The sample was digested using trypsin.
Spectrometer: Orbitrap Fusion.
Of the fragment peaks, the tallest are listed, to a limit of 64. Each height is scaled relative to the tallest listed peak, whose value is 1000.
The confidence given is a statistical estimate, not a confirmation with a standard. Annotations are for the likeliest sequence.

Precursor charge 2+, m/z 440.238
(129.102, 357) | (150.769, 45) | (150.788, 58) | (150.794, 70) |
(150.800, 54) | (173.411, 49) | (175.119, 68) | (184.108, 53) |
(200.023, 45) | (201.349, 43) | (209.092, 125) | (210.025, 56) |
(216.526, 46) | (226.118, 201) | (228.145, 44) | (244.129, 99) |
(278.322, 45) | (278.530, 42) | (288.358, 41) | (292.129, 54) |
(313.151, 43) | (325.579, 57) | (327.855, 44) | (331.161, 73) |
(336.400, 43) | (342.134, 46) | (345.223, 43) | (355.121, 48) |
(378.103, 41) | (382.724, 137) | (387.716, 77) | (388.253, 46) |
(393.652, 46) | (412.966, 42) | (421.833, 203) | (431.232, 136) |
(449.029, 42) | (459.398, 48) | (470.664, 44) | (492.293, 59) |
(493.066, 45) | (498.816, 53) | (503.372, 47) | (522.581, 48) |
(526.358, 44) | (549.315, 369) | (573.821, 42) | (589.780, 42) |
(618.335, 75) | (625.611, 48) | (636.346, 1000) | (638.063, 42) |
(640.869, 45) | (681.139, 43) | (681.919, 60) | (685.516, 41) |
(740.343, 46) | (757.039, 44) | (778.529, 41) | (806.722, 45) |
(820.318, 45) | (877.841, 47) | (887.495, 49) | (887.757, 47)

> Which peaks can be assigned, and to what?
175.119 y1 +R, 345.223 y3 +VA, 492.293 y4 +F, 549.315 y5 +G, 636.346 y6 +S, 382.724 y7++ +K, 244.129 b2 +DK, 331.161 b3 +S, 228.145 y2-H2O, 618.335 y6-H2O, 226.118 b2-H2O, 313.151 b3-H2O, 431.232 p-H2O++, 292.129 internal SGF

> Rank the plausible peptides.
DKSGFVAR
Assignment confidence: near certain, 99%

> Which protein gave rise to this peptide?
Profilin (CHLRE_10g427250v5, Q94KS3), residues 87 to 94.

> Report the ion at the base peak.
Peak m/z 636.346 -> y6: the last 6 residues (SGFVAR), charge 1+.

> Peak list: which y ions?
y1, y3, y4, y5, y6 and y7.

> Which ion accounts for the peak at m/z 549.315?
That peak, m/z 549.315, is y5: the last 5 residues (GFVAR), charge 1+.